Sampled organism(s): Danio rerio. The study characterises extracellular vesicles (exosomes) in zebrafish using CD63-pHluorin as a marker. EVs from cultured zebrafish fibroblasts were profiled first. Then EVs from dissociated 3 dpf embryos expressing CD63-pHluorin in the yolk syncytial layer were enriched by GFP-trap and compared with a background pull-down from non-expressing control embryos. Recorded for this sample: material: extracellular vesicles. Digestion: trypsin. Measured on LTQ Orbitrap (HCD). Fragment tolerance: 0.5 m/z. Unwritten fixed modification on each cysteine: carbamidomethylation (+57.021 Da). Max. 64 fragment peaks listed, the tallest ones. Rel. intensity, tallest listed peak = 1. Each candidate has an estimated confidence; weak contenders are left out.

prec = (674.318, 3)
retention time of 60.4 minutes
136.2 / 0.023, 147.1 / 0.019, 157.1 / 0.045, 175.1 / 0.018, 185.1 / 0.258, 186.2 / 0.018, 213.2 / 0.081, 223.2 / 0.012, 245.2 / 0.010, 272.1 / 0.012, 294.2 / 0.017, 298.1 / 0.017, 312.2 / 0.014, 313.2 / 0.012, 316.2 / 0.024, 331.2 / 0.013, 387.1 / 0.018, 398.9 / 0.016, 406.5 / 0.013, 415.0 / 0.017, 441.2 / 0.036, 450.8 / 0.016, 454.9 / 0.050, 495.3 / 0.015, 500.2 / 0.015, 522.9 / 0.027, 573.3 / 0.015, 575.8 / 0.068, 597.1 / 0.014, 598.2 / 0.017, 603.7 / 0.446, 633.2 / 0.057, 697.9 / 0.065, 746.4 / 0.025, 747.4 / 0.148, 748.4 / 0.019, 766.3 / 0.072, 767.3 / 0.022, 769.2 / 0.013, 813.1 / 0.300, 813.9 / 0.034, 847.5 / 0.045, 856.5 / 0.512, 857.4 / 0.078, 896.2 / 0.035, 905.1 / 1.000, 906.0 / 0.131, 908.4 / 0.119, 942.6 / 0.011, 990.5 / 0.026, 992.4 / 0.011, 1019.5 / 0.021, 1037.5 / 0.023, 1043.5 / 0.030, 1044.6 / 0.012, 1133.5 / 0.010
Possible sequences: {"IVPSMVEDRIDSTECNR": "secure, 99%"}
Modified residues: only the fixed ones
Molecular formula: C81H137N25O31S2
Monoisotopic mass: 2019.9354 Da
Share of listed intensity explained: 75%
Species: Danio rerio
Observed mass: 2019.932 Da
Stretches of unproven order: I1-V2, R9-I10, S12-R17
Assigned peaks: y(15) 2+ 905.1 | y(14) 2+ 856.5 | y(15) 3+ 603.7 | y(13) 2+ 813.1 | a(2) 185.1 | y(12) 2+ 747.4 | b(2) 213.2 | y(6) 766.3 | y(9) 2+ 575.8 | y(11) 2+ 697.9 | y(10) 2+ 633.2 | y(14)-H2O 2+ 847.5 | y(1)-H2O 157.1 | y(7) 2+ 441.2 | y(6) isotope 767.3